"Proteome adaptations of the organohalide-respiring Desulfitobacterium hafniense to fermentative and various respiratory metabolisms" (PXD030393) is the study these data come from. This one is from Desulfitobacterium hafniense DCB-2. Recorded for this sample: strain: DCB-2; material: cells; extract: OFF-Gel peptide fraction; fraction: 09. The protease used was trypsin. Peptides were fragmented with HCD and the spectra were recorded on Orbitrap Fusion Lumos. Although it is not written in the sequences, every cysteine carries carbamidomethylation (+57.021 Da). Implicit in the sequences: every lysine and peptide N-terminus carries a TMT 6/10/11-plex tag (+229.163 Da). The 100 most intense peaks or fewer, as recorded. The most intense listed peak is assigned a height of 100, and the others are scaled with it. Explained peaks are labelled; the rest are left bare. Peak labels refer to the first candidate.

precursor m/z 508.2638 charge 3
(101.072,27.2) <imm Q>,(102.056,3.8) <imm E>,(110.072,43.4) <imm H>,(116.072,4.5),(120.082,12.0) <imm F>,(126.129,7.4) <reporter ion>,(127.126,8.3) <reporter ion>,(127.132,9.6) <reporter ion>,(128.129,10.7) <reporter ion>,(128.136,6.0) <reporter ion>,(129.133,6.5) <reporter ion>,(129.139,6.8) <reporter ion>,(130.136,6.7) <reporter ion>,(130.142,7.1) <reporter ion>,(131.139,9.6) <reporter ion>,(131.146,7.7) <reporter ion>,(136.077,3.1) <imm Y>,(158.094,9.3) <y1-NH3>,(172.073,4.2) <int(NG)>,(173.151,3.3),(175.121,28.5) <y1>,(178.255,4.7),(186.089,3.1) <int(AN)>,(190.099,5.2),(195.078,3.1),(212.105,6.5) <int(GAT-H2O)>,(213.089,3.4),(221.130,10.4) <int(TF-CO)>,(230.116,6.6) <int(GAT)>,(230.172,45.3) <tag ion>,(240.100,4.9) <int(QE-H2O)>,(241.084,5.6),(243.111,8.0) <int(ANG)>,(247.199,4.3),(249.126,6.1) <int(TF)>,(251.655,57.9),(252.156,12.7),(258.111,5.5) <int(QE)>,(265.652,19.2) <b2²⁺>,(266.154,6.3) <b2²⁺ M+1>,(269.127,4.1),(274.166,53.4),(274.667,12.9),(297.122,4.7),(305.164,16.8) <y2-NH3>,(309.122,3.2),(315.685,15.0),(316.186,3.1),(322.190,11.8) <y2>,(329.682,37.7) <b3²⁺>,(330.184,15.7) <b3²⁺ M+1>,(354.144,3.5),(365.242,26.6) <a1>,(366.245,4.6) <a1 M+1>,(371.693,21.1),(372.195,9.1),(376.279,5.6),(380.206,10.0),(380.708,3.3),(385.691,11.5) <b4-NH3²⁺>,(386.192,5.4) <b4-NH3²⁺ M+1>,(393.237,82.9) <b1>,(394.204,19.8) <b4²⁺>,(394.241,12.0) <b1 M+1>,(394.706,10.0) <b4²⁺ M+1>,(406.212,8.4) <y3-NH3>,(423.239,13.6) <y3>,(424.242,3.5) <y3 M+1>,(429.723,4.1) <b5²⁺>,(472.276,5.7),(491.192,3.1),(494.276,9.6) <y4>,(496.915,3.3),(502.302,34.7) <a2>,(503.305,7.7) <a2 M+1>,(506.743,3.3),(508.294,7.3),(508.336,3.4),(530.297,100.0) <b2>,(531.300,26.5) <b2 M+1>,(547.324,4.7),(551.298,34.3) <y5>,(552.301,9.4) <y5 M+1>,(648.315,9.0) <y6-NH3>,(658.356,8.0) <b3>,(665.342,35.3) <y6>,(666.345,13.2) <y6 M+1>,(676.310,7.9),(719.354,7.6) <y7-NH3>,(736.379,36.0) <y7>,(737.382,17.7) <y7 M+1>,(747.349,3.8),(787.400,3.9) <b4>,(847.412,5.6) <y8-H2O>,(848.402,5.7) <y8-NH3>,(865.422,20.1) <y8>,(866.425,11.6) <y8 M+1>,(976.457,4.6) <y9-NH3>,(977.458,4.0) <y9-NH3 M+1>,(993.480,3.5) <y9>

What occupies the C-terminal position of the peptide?
Residue: arginine (R).

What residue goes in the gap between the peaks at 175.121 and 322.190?
With a residue mass of 147.068, phenylalanine (F) matches the gap of 147.069.

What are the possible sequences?
1. YHQEANGATFR, near certain, 99%

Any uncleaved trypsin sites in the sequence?
Missed sites: 0.